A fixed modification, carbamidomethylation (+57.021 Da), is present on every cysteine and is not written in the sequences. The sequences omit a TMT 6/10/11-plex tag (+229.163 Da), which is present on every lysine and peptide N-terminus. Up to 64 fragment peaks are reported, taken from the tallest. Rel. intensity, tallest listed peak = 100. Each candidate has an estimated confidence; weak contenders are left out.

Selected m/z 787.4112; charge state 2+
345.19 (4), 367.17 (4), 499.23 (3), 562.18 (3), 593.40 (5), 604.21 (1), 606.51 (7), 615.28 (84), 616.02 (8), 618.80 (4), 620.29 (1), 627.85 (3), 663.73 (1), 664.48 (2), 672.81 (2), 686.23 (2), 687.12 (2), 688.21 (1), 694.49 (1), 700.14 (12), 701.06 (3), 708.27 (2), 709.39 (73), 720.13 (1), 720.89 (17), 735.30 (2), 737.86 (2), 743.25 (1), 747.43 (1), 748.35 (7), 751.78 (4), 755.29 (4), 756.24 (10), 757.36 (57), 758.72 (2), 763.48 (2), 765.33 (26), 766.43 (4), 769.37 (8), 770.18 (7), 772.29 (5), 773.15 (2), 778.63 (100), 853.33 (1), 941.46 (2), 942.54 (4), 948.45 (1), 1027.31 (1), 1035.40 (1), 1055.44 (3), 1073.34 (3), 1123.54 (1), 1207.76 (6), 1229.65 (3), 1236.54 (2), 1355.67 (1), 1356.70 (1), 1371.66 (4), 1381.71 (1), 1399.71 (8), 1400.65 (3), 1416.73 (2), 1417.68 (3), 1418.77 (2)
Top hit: DATSLNQAALYR with a sodium ion in place of a proton (+21.982 Da); the site is not settled
Probability: 75%
Peaks accounted for: {"367.17": "b1", "593.40": "y5", "778.63": "precursor-H2O^2+", "1207.76": "y11", "1236.54": "b10", "1371.66": "a11", "1399.71": "b11", "1400.65": "b11 13C"}

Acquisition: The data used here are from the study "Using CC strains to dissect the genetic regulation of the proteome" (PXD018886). The analysed material came from Mus musculus. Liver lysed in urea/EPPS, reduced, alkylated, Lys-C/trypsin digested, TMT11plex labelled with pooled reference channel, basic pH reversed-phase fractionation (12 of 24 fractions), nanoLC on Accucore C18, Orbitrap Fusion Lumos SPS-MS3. Recorded for this sample: material: liver; strain: Collaborative Cross inbred strains (mixed); mixed: 10 Collaborative Cross mice of both sexes plus pooled reference channel. Proteins were subjected to digestion with trypsin. Instrument: Orbitrap Fusion Lumos; fragmentation: CID. Fragments were measured at unit resolution, so match them within 0.5 m/z.